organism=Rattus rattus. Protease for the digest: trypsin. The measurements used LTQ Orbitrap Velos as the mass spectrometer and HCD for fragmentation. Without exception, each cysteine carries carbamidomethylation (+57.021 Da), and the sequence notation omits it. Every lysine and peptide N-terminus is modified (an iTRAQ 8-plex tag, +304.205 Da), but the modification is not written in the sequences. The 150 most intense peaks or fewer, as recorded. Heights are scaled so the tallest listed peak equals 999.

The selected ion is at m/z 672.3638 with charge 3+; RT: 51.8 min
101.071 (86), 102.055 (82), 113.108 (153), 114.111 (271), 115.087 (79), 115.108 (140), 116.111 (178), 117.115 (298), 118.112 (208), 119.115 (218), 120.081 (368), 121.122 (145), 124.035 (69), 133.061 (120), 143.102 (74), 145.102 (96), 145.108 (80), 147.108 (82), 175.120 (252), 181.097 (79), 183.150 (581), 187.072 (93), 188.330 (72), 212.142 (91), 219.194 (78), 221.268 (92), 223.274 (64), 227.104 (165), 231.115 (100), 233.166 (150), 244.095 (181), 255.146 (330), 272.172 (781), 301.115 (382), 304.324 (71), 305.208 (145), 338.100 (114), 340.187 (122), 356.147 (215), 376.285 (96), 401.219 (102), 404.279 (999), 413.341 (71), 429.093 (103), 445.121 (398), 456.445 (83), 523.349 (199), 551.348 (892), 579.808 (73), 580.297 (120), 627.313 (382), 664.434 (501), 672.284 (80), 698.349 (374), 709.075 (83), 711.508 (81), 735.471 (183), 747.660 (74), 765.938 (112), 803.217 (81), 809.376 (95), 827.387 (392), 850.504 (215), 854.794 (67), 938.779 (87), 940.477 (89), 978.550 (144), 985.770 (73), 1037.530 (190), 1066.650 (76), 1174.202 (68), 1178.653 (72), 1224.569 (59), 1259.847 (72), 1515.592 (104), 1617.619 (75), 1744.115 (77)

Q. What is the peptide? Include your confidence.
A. VFLADQPIEAPEEPR - 99%

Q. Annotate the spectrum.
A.
- immonium Q, 101.071
- immonium E, 102.055
- reporter, 113.108
- reporter, 114.111
- reporter, 115.108
- reporter, 116.111
- reporter, 117.115
- reporter, 118.112
- reporter, 119.115
- reporter, 121.122
- y1, 175.120
- internal-AD, 187.072
- internal-PE, 227.104
- internal-DQ, 244.095
- y2-NH3, 255.146
- y2, 272.172
- cleaved tag, 305.208
- internal-PIE, 340.187
- internal-PEE, 356.147
- a1, 376.285
- y3, 401.219
- b1, 404.279
- a2, 523.349
- b2, 551.348
- y5, 627.313
- b3, 664.434
- y6, 698.349
- b4, 735.471
- y7-H2O, 809.376
- y7, 827.387
- b5, 850.504
- y8, 940.477
- b6, 978.550
- y9, 1037.530

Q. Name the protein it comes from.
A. Utrophin (Utrn, G3V7L1, Rattus norvegicus), residues 2612 to 2626.

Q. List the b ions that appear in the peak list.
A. b1, b2, b3, b4, b5 and b6.